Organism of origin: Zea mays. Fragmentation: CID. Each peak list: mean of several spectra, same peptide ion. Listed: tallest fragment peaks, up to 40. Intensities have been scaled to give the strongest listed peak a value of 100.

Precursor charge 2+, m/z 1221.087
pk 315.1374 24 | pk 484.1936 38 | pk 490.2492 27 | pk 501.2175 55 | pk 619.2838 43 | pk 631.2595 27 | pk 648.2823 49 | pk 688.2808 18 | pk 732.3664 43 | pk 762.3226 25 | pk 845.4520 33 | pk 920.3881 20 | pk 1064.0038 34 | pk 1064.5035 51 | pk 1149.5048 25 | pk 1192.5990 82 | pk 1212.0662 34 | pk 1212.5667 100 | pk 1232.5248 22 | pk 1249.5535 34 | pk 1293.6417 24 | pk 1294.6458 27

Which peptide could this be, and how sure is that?
1. QWWFGGGTDLTPSYIIEEDVK (prob. 99%)

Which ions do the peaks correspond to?
precursor-NH3++ at 1212.57, y10 at 1192.60, b3 at 501.22, y19++ iso1 at 1064.50, b4 at 648.28, y5 at 619.28, y6 at 732.37, b3-NH3 at 484.19, b11 at 1249.55, precursor-H2O++ at 1212.07, y19++ at 1064.00, y7 at 845.45, y4 at 490.25, b4-NH3 at 631.26, y11 iso1 at 1294.65, b6 at 762.32, b2 at 315.14, y11 at 1293.64, b11-NH3 at 1232.52, b8 at 920.39, b5-NH3 at 688.28

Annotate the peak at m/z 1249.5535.
Identity of m/z 1249.5535: b11 - the first 11 residues (QWWFGGGTDLT), charge 1+.

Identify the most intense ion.
m/z: 1212.5667 | Ion: precursor-NH3++ | Description: the whole peptide after loss of ammonia

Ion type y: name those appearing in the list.
y4, y5, y6, y7, y10, y11 and y19.

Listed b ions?
b2, b3, b4, b6, b8 and b11.